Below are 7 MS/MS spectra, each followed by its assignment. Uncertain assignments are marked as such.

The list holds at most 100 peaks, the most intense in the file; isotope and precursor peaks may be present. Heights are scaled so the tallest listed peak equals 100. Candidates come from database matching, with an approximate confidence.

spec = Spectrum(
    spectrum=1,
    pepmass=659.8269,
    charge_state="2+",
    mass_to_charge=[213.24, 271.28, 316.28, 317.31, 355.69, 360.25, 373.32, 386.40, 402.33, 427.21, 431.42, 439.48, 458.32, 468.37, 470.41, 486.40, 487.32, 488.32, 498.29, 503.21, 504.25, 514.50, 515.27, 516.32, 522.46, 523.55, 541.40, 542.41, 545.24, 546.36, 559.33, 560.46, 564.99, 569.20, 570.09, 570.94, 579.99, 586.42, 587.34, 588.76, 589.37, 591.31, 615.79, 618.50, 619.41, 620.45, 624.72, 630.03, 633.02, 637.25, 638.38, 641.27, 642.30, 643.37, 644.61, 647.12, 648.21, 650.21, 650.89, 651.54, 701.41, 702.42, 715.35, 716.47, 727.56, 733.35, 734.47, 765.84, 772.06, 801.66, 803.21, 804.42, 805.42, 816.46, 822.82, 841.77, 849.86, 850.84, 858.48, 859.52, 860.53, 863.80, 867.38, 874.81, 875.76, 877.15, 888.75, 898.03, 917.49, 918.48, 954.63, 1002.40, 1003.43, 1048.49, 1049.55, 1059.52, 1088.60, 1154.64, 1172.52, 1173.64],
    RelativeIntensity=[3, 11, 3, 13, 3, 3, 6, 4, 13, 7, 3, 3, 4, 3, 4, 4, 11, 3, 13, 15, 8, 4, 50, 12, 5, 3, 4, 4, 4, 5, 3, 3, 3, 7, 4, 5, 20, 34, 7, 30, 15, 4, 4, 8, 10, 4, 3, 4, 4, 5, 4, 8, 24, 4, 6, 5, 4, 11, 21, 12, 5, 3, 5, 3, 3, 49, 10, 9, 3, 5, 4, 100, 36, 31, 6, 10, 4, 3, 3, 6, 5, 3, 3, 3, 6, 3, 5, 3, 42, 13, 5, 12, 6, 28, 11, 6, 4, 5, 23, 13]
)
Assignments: 317.31 y(3) +GIK, 503.21 y(4) +W, 618.50 y(5) +D, 733.35 y(6) +D, 804.42 y(7) +A, 917.49 y(8) +L, 1048.49 y(9) +M, 588.76 y(10)²⁺ +Q, 271.28 b(3) +AAQ, 402.33 b(4) +M, 515.27 b(5) +L, 586.42 b(6) +A, 701.41 b(7) +D, 816.46 b(8) +D, 1002.40 b(9) +W, 1059.52 b(10) +G, 1172.52 b(11) +I, 715.35 y(6)-H2O, 579.99 y(10)-H2O²⁺, 498.29 b(5)-NH3, 569.20 b(6)-NH3, 1154.64 b(11)-H2O, 487.32 a(5), 650.89 p-H2O²⁺, 516.32 b(5) M+1, 587.34 b(6) M+1, 702.42 b(7) M+1, 734.47 y(6) M+1, 805.42 y(7) M+1, 918.48 y(8) M+1, 1003.43 b(9) M+1, 1049.55 y(9) M+1, 1173.64 b(11) M+1
Top candidate: AAQMLADDWGIK [99%]
Bonds covered: 10 of 11

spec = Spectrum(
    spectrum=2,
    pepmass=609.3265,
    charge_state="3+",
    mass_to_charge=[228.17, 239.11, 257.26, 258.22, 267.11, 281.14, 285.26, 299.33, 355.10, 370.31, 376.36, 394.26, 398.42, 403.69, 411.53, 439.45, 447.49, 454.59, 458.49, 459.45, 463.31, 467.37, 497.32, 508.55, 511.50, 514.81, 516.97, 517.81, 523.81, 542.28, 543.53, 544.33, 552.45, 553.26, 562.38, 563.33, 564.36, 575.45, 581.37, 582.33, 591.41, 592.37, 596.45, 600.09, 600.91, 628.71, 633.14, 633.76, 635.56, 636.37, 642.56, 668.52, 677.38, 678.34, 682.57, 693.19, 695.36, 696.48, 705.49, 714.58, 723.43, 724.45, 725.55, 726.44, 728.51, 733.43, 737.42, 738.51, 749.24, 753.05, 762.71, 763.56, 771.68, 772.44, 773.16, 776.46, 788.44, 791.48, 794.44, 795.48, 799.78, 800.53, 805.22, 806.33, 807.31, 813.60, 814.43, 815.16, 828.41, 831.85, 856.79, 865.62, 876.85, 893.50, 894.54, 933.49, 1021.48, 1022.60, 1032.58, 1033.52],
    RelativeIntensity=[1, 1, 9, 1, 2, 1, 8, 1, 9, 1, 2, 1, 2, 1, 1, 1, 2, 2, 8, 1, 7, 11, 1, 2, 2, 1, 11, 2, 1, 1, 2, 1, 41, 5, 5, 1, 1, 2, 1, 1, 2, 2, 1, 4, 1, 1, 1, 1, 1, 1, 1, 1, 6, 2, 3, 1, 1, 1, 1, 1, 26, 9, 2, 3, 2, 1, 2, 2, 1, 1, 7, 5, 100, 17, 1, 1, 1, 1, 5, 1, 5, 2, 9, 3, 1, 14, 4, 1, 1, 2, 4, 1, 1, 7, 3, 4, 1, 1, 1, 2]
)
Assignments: 463.31 y(5), 562.38 y(6) +V, 677.38 y(7) +D, 933.49 y(9) +QQ, 467.37 y(9)²⁺, 516.97 y(10)²⁺ +V, 552.45 y(11)²⁺ +A, 771.68 y(15)²⁺, 856.79 y(17)²⁺ +GI, 285.26 b(4), 723.43 b(8), 794.44 b(9) +A, 893.50 b(10) +V, 447.49 b(10)²⁺, 575.45 b(12)²⁺ +QQ, 682.57 b(14)²⁺ +DV, 805.22 b(17)²⁺ +SGT, 267.11 b(4)-H2O, 257.26 a(4), 563.33 y(6) M+1, 678.34 y(7) M+1, 724.45 b(8) M+1, 795.48 b(9) M+1, 894.54 b(10) M+1
Top candidate: GGGIPDLIAVQQDVSGTAK [99%]
Bonds covered: 9 of 18

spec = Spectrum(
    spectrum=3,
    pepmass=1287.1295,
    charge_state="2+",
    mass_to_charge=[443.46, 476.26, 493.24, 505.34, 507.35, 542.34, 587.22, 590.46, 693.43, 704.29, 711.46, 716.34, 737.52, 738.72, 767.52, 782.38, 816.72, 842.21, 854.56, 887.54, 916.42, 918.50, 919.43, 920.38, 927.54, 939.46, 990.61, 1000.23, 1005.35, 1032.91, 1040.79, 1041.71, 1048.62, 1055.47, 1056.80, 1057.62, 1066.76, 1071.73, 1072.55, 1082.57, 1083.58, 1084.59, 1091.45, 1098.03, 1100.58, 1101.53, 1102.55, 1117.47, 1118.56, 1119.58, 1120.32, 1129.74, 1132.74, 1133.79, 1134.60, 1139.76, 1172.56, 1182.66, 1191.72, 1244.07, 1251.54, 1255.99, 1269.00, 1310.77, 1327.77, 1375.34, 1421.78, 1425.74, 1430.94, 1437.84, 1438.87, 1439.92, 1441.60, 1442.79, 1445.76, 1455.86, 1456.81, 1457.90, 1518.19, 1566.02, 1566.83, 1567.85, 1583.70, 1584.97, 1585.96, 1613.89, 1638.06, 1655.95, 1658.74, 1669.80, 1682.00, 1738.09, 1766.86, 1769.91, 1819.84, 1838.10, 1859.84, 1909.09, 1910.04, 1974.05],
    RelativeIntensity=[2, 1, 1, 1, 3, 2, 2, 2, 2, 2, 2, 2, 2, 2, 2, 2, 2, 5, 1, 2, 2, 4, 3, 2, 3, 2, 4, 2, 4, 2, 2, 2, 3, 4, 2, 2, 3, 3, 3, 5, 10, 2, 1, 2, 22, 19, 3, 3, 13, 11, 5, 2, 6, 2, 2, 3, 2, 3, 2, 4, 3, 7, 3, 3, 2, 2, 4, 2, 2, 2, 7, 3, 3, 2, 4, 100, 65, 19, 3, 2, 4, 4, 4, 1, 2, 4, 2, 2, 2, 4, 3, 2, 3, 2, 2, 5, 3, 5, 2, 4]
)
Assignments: 1132.74 y(11), 1455.86 y(14) +PPE, 990.61 b(9), 1118.56 b(10) +Q, 1441.60 b(13) +PPE, 918.50 y(9)-H2O, 1438.87 y(14)-NH3, 1566.83 y(15)-NH3, 1100.58 b(10)-H2O, 1119.58 b(10) M+1, 1133.79 y(11) M+1, 1439.92 y(14)-NH3 M+1, 1442.79 b(13) M+1, 1456.81 y(14) M+1, 1567.85 y(15)-NH3 M+1
Top candidate: ITTVNM[+15.9949]QDAQPPEPVQAAFSDAVK [90%]
Bonds covered: 3 of 23

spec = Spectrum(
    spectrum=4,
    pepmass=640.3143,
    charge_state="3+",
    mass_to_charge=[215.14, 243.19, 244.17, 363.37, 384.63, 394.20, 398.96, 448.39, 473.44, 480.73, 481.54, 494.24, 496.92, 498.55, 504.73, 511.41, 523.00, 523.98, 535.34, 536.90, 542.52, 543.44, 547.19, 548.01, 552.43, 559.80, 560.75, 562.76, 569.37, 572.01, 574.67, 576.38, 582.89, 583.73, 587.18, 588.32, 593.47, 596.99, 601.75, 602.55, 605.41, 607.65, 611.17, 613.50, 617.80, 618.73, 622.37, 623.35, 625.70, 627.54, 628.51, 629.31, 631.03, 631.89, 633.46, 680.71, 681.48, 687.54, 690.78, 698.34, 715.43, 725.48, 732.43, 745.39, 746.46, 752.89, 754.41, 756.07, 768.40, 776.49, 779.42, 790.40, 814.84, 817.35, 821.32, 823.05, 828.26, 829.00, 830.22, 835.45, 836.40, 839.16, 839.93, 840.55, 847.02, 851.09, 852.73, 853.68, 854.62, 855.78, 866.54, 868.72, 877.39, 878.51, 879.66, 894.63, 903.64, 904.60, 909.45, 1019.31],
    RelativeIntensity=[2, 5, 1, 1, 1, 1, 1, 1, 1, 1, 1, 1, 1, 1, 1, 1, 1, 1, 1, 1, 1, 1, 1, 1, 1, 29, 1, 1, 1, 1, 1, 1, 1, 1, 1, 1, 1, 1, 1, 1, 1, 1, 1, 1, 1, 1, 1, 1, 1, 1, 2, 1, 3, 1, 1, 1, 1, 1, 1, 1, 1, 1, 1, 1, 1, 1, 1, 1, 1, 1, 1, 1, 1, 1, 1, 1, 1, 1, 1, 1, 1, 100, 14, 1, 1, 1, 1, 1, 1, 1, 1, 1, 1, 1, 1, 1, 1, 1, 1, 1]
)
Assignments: 839.16 y(15)²⁺, 559.80 y(15)³⁺, 243.19 b(2) +IE
Top candidate: IEPGKPGDEDLYELSEK [60%] or other [40%]

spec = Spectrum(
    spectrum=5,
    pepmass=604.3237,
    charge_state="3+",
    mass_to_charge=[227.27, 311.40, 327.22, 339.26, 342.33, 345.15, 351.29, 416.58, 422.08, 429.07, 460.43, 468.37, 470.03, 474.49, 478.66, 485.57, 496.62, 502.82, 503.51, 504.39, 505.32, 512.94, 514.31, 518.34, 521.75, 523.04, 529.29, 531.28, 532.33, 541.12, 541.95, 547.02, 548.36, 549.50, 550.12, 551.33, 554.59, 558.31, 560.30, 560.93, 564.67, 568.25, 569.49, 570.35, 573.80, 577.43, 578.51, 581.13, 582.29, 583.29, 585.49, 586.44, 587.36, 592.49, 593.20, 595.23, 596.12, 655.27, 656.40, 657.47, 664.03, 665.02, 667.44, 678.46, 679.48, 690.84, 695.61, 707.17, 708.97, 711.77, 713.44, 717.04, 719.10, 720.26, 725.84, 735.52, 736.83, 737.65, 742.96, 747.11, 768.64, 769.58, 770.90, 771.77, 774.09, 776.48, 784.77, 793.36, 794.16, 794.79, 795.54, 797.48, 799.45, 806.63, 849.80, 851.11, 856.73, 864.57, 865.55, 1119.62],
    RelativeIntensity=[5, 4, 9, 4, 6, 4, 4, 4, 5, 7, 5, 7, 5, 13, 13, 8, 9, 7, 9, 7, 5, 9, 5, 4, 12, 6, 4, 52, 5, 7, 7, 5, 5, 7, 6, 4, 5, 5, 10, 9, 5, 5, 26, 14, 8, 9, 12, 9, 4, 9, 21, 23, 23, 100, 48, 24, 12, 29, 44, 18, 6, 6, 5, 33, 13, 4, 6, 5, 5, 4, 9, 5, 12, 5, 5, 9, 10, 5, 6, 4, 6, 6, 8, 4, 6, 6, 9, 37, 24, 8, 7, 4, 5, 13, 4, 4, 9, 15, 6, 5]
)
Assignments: 585.49 y(5), 656.40 y(6) +A, 769.58 y(7) +I, 514.31 y(10)²⁺ +GNS, 664.03 y(13)²⁺ +DIA, 784.77 y(15)²⁺ +LQ, 713.44 b(6), 478.66 b(9)²⁺ +AGN, 521.75 b(10)²⁺ +S, 578.51 b(11)²⁺ +I, 583.29 b(5)-NH3, 512.94 b(10)-H2O²⁺, 569.49 b(11)-H2O²⁺, 719.10 b(14)²⁺ or y(14)-H2O²⁺, 657.47 y(6) M+1
Top candidate: ENLQDIAGNSIAPIVEK [90%]
Bonds covered: 8 of 16

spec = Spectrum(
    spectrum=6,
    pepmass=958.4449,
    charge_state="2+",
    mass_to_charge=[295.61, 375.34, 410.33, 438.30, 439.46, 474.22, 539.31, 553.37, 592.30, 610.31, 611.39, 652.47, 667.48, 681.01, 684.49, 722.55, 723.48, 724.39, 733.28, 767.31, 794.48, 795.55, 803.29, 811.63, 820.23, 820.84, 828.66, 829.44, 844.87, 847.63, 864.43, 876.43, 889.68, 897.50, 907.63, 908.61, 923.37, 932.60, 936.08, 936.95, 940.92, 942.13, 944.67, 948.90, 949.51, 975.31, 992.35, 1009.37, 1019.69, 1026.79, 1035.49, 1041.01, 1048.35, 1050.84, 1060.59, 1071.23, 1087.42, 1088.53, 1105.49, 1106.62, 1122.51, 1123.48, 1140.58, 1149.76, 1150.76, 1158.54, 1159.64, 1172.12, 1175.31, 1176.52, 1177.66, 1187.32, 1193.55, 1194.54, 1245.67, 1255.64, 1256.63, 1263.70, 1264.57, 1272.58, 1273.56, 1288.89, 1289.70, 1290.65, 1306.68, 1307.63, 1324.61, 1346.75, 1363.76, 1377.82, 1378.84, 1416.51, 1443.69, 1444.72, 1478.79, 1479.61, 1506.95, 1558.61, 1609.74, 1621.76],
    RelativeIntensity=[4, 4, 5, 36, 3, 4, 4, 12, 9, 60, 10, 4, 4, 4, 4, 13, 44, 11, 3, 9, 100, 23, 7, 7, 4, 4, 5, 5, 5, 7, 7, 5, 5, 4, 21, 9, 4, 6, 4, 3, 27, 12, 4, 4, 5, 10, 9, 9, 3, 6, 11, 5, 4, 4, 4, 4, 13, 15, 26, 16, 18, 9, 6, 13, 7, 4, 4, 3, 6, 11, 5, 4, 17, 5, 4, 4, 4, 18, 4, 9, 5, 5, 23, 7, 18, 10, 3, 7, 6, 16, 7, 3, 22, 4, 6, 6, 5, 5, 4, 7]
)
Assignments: 438.30 y(4), 553.37 y(5) +D, 610.31 y(6) +G, 723.48 y(7) +L, 794.48 y(8) +A, 907.63 y(9) +I, 1035.49 y(10) +Q, 1149.76 y(11) +N, 1263.70 y(12) +N, 1377.82 y(13) +N, 1621.76 y(15) +DE, 410.33 b(3) +FFD, 539.31 b(4) +E, 767.31 b(6) +NN, 1009.37 b(8) +NQ, 1122.51 b(9) +I, 1193.55 b(10) +A, 1306.68 b(11) +L, 1363.76 b(12) +G, 1478.79 b(13) +D, 592.30 y(6)-H2O, 1245.67 y(12)-H2O, 864.43 b(7)-NH3, 992.35 b(8)-NH3, 1105.49 b(9)-NH3, 1176.52 b(10)-NH3, 1289.70 b(11)-NH3, 1346.75 b(12)-NH3, 949.51 p-H2O²⁺, 439.46 y(4) M+1, 611.39 y(6) M+1, 724.39 y(7) M+1, 795.55 y(8) M+1, 908.61 y(9) M+1, 1106.62 b(9)-NH3 M+1, 1123.48 b(9) M+1, 1150.76 y(11) M+1, 1177.66 b(10)-NH3 M+1, 1194.54 b(10) M+1, 1264.57 y(12) M+1, 1290.65 b(11)-NH3 M+1, 1307.63 b(11) M+1, 1378.84 y(13) M+1, 1479.61 b(13) M+1
Top candidate: FFDENNNQIALGDFGSK [99%]
Bonds covered: 12 of 16

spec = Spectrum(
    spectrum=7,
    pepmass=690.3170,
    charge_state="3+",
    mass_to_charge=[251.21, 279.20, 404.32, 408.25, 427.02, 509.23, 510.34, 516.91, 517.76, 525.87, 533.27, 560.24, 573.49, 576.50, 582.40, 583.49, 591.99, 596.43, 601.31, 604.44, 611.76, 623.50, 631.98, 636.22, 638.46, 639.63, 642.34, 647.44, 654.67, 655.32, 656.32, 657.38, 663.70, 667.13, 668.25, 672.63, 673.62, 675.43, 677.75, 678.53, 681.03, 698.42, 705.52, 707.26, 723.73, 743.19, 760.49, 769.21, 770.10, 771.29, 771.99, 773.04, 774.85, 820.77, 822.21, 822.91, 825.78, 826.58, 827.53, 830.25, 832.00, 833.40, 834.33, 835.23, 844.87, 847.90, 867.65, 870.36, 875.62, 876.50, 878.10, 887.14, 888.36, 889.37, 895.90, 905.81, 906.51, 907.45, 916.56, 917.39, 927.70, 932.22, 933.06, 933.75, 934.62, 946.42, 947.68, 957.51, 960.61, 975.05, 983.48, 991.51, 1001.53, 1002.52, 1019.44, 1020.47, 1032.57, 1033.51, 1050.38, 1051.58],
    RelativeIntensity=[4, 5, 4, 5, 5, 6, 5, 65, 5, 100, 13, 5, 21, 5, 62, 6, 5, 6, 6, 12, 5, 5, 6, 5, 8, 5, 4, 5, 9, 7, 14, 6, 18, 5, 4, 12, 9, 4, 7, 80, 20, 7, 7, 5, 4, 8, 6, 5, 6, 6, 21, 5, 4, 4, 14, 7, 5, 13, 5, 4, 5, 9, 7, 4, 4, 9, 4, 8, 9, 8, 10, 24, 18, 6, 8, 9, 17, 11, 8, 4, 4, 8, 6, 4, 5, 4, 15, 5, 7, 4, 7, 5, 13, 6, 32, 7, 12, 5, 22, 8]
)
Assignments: 404.32 y(3) +QTR, 533.27 y(4) +E, 604.44 y(5) +A, 1050.38 y(9), 525.87 y(9)²⁺, 582.40 y(10)²⁺ +L, 663.70 y(11)²⁺ +Y, 279.20 b(2) +MF, 408.25 b(3) +E, 509.23 b(4) +T, 656.32 b(5) +F, 906.51 b(7) +SY, 1019.44 b(8) +L, 833.40 b(14)²⁺, 516.91 y(9)-H2O²⁺, 573.49 y(10)-H2O²⁺, 771.99 y(13)-H2O²⁺, 887.14 y(15)-H2O²⁺, 1001.53 b(8)-H2O, 657.38 b(5) M+1, 907.45 b(7) M+1, 1002.52 b(8)-H2O M+1, 1020.47 b(8) M+1, 1051.58 y(9) M+1
Top candidate: MFETFSYLPTM[+15.9949]TAEQTR [99%]
Bonds covered: 10 of 16

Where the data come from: Organisms in this study: Bathymodiolus thermophilus and Bathymodiolus azoricus. The protein sample was treated with trypsin for digestion. Fragment m/z values are accurate only to about 0.5.